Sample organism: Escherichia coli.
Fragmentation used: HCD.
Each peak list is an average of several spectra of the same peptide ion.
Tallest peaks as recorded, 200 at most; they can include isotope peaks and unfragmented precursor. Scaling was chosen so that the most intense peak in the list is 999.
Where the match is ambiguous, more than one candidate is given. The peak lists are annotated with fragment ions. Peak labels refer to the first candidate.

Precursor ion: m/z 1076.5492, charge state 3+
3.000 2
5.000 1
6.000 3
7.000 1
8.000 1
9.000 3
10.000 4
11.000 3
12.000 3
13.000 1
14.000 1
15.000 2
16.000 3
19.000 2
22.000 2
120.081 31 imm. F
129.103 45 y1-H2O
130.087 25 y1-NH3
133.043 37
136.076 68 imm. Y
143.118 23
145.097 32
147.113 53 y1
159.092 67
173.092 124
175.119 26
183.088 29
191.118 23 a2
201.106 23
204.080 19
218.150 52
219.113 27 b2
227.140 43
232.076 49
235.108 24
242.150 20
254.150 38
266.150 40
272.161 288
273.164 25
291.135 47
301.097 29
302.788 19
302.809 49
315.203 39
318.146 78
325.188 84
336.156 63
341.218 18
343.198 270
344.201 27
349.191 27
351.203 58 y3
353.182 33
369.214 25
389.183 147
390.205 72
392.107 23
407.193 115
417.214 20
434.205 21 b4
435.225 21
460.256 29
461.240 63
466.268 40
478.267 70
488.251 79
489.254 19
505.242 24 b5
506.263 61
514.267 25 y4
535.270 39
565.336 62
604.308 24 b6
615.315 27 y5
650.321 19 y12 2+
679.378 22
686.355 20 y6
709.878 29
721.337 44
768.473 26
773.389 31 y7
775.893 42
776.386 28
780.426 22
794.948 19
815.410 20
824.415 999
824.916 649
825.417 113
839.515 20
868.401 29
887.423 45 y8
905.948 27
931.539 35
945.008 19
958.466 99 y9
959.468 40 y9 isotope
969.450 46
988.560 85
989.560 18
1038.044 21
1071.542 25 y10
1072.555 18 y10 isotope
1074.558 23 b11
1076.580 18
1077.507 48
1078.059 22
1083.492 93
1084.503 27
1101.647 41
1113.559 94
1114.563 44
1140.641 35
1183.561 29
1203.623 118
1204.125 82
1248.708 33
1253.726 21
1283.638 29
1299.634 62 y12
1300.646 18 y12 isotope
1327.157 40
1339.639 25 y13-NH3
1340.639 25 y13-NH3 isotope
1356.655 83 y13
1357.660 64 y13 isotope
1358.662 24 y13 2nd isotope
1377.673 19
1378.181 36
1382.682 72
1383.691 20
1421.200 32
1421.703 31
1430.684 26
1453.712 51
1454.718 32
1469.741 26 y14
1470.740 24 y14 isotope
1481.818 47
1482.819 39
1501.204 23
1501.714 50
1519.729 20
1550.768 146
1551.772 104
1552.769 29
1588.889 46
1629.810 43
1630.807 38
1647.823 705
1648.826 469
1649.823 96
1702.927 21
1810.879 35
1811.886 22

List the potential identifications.
AFSQAVSGLNVAATNLDVIGNNIANSATYGFK (0.99)

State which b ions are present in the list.
b2, b4, b5, b6 and b11.

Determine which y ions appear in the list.
y1, y3, y4, y5, y6, y7, y8, y9, y10, y12, y13 and y14.

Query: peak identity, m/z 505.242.
Peak at m/z 505.242, assigned b5: the first 5 residues (AFSQA), charge 1+.